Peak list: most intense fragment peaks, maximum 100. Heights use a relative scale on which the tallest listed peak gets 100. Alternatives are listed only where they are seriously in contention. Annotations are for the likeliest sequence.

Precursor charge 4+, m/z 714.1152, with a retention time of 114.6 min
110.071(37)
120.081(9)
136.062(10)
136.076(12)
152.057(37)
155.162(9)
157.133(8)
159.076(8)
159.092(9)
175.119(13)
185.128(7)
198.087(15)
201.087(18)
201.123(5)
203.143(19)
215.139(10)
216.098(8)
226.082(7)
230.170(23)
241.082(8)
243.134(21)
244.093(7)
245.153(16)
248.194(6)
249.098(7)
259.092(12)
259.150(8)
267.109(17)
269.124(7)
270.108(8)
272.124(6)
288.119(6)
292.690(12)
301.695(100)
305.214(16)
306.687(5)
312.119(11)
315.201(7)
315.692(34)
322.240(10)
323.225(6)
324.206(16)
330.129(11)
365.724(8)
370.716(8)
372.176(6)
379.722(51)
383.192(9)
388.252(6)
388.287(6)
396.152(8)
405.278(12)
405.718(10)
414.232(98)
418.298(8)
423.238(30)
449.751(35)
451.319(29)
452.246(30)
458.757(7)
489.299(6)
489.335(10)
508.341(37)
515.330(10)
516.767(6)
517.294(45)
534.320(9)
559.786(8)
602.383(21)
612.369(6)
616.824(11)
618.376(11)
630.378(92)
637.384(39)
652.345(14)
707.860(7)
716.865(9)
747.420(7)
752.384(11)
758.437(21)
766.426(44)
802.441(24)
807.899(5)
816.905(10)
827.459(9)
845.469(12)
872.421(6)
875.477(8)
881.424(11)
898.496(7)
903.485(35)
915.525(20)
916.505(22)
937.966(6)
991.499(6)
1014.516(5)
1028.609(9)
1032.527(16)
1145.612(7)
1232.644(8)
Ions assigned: 451.319 -> y1 +K(+304.21), 508.341 -> y2 +G, 637.384 -> y3 +E, 766.426 -> y4 +E, 903.485 -> y5 +H, 452.246 -> y5^2, 1032.527 -> y6 +E, 516.767 -> y6^2, 1145.612 -> y7 +L, 1232.644 -> y8 +S, 616.824 -> y8^2, 652.345 -> y9^2 +A, 716.865 -> y10^2 +E, 752.384 -> y11^2 +A, 816.905 -> y12^2 +E, 881.424 -> y13^2 +E, 937.966 -> y14^2 +L, 1014.516 -> y6-18, 707.860 -> y10-18^2, 807.899 -> y12-18^2, 872.421 -> y13-18^2, 270.108 -> int. EAS-18, 272.124 -> int. AEA, 288.119 -> int. EAS, 312.119 -> int. EEA-18, 330.129 -> int. EEA, 372.176 -> int. LEE, 396.152 -> int. EHE, 110.071 -> immonium H, 305.214 -> whole tag
Interpretation: (+304.21)-C(+57.02)ELQAALEEAEASLEHEEGK(+304.21) at M+2
Confidence: toss-up
Other possibilities: (+304.21)-C(+57.02)EIQAALEEAEASLEHEEGK(+304.21) at M+2 [toss-up]
Measured neutral mass: 2852.432 Da (M+2 peak)

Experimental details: The specimen is from Homo sapiens. enzyme=trypsin. MS2 spectra: HCD, acquired on Orbitrap Exploris 480.